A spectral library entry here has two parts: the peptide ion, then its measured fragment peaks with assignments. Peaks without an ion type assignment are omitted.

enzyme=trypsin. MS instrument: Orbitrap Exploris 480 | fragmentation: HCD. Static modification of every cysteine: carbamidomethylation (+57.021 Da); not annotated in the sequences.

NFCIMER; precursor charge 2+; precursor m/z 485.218
112.087	3	immonium R-NH3
120.081	72	immonium F
133.043	11	immonium C(cam)
158.092	3	y1-NH3
175.119	37	y1
234.124	60	a2
245.093	5	b2-NH3
246.127	11	int. CI-CO
261.091	3	int. ME
262.119	10	b2
274.123	7	int. CI
287.135	5	y2-NH3
304.161	10	y2
308.107	4	int. FC
405.125	3	b3-NH3
418.175	8	y3-NH3
422.149	6	b3
435.202	38	y3
548.286	58	y4
691.291	7	y5-NH3
708.316	100	y5
855.384	8	y6
Confidence: 99%

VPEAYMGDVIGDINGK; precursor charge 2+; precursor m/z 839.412
129.102	17	y1-H2O
130.086	7	y1-NH3
136.076	18	immonium Y
147.113	12	y1
169.133	39	a2
186.124	6	y2-H2O
197.128	42	b2
199.108	30	int. PE-CO
201.087	9	int. EA
204.134	34	y2
227.103	75	int. PE
235.108	5	int. AY
286.140	8	int. IGD
298.140	100	int. PEA
301.151	18	y3-NH3
318.177	53	y3
326.171	35	b3
364.150	5	int. EAY
369.213	17	a4
385.208	7	int. GDVI
397.208	40	b4
403.165	6	int. MGDV
414.235	9	y4-NH3
431.261	40	y4
461.203	46	int. PEAY
532.277	33	a5
546.288	15	y5
560.271	23	b5
586.283	11	y6-NH3
592.243	18	int. PEAYM
603.309	84	y6
691.311	9	b6
699.368	8	y7-NH3
716.393	49	y7
781.368	5	y15-NH3²⁺
789.877	30	y15²⁺
815.462	30	y8
863.359	28	b8
930.490	17	y9
962.428	14	b9
970.487	9	y10-NH3
987.510	98	y10
1101.527	8	y11-NH3
1118.551	75	y11
1247.560	7	b12
1281.614	48	y12
1352.651	38	y13
1481.693	19	y14
Confidence: 99%

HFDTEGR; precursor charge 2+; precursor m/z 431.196
110.071	83	immonium H
112.087	23	immonium R-NH3
120.081	9	immonium F
157.108	18	y1-H2O
158.092	23	y1-NH3
175.119	100	y1
232.141	12	y2
257.140	16	a2
285.135	11	b2
462.230	14	y4
577.257	25	y5
724.325	30	y6
Confidence: 95%

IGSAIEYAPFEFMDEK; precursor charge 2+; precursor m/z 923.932
120.081	6	immonium F
129.102	7	y1-H2O
136.076	5	immonium Y
147.113	7	y1
157.133	6	int. AI-CO
171.113	16	b2
185.128	7	int. AI
198.087	14	int. GSA-H2O
216.098	8	int. GSA
217.134	6	int. PF-CO
240.134	25	b3-H2O
243.134	10	int. IE
245.129	9	int. PF
254.150	4	int. SAI-H2O
258.145	29	b3
272.161	5	int. SAI
276.155	11	y2
301.187	24	a4
311.171	31	b4-H2O
314.171	5	int. AIE
329.182	45	b4
374.171	22	int. PFE
391.181	11	y3
406.197	5	int. IEY
414.271	20	a5
442.267	5	b5
445.208	6	int. APFE
521.239	15	int. PFEF
522.221	18	y4
652.283	6	int. PFEFM
669.291	31	y5
767.306	22	int. PFEFMD
798.332	15	y6
945.401	7	y7
1024.442	7	y8-H2O
1042.454	100	y8
1113.490	43	y9
1276.554	32	y10
1405.597	28	y11
1518.680	8	y12
Confidence: 99%